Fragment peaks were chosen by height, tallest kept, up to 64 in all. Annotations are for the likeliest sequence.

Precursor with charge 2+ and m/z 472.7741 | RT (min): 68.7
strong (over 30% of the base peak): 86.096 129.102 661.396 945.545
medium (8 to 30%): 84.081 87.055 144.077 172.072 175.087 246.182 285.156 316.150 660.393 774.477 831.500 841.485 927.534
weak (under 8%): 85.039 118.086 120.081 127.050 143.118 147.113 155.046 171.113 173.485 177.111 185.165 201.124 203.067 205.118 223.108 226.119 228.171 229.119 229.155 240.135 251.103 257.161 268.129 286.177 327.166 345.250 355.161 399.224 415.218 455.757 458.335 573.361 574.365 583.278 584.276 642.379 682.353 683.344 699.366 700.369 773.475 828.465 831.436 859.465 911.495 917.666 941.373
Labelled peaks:
118.086,y1 +V
246.182,y2 +K
345.250,y3 +V
458.335,y4 +L
573.361,y5 +D
660.393,y6 +S
773.475,y7 +I
172.072,b2 +NG
285.156,b3 +I
699.366,b7
228.171,y2-18
229.155,y2-17
642.379,y6-18
155.046,b2-17
268.129,b3-17
355.161,b4-17
583.278,b6-17
87.055,a1
144.077,a2
257.161,a3
316.150,internal ISD
415.218,internal SDLV
84.081,imm K-17
86.096,imm L/I
Peptide call: NGISDLVKV [0.99]
Modifications: none
Elemental formula: C41H73N11O14
Theoretical neutral mass: 943.5338 Da
Mass error: -0.2 ppm
Matched intensity: 37%
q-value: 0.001
Protein: L-lactate dehydrogenase A chain (LDHA, P00338)
Protein positions: 298-306
Species: Homo sapiens
Measured neutral mass: 943.534 Da
Residues the ladder does not order: N1-G2

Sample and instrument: Source species: Homo sapiens. Experimental condition: run type: fraction series; strain: SK-N-MC expressing HLA-A*02:01; material: cells; health: Ewing sarcoma; treatment: untreated; extract: HLA class I peptides (bb7.2 immunoprecipitation); fraction: 2. Take into account that no protease digestion was applied to these peptides. The mass spectrometer used for acquisition was Orbitrap Fusion.